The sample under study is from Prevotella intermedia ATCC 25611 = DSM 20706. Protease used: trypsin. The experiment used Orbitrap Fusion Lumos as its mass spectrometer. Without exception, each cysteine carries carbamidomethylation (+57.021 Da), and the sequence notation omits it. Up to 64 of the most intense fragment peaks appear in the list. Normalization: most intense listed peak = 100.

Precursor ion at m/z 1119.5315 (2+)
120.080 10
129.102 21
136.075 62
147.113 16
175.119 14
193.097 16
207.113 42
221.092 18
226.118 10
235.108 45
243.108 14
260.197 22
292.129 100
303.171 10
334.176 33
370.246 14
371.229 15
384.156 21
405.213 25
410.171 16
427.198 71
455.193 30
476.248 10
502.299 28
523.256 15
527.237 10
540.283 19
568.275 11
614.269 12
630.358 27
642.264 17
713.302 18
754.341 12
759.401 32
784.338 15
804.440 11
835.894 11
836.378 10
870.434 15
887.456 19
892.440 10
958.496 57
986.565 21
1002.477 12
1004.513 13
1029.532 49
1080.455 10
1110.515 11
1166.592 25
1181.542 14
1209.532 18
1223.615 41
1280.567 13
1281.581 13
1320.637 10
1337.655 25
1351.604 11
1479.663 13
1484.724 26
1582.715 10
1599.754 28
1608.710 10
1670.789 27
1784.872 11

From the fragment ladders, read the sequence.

Precursor record: m/z 1119.5315 | charge 2+ | neutral mass 2237.048 Da.

y ions read from the C-terminal end; the starting point is water plus a proton (19.018):
y1 147.113: +128.095 = K
y2 260.197: +113.084 = L/I
y4 502.299: +242.102 = tentatively N + Q, order unknown
y5 630.358: +128.059 = Q
y6 759.401: +129.043 = E
y7 887.456: +128.055 = Q
y8 958.496: +71.040 = A
y9 1029.532: +71.036 = A
y10 1166.592: +137.060 = H
y11 1223.615: +57.023 = G
y12 1337.655: +114.040 = N
y13 1484.724: +147.069 = F
y14 1599.754: +115.030 = D
y15 1670.789: +71.035 = A
Gap from the last y ion to MH+: 567.27 = unidentified residues

b-ion ladder, read starting at the N-terminus, from a single proton (1.007):
b2 235.108: +234.101 = tentatively A + Y, or F + S, or H + P, order unknown
b3 292.129: +57.021 = G
b4 455.193: +163.064 = Y
b5 568.275: +113.082 = L/I
b 754.341: +186.066 = tentatively W, or A + D, or E + G, order unknown
b 1209.532: +455.191 = unidentified residues
b 1280.567: +71.035 = A
b 1351.604: +71.037 = A
b 1479.663: +128.059 = Q
b 1608.710: +129.047 = E

These steps get as far as (234.101 Da)GYLADFNGHAAQEQ(242.102 Da)LK, leaving the gaps open. L is written for L/I.

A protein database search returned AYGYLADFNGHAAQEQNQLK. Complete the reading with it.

AY accounts for the 234.101 gap (calc. 234.100).
NQ accounts for the 242.102 gap (calc. 242.102).
Peptide mass: 2237.050 Da (calculated).

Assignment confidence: confident
Assignments: imm. F at 120.08 | y(1)-H2O at 129.10 | imm. Y at 136.08 | y(1) at 147.11 | internal YG-CO at 193.10 | a(2) at 207.11 | internal YG at 221.09 | b(2) at 235.11 | internal QN at 243.11 | y(2) at 260.20 | b(3) at 292.13 | internal GYL at 334.18 | y(3)-H2O at 370.25 | y(3)-NH3 at 371.23 | internal YGY at 384.16 | internal GYLA at 405.21 | a(4) at 427.20 | b(4) at 455.19 | y(4) at 502.30 | a(5) at 540.28 | b(5) at 568.28 | y(5) at 630.36 | b(7) at 754.34 | y(6) at 759.40 | y(15)++ at 835.89 | y(7)-NH3 at 870.43 | y(7) at 887.46 | y(16)++ at 892.44 | y(8) at 958.50 | y(18)++ at 1002.48 | y(9) at 1029.53 | y(10) at 1166.59 | a(11) at 1181.54 | b(11) at 1209.53 | y(11) at 1223.62 | b(12) at 1280.57 | b(12) M+1 at 1281.58 | y(12)-NH3 at 1320.64 | y(12) at 1337.66 | b(13) at 1351.60 | b(14) at 1479.66 | y(13) at 1484.72 | y(14)-NH3 at 1582.72 | y(14) at 1599.75 | b(15) at 1608.71 | y(15) at 1670.79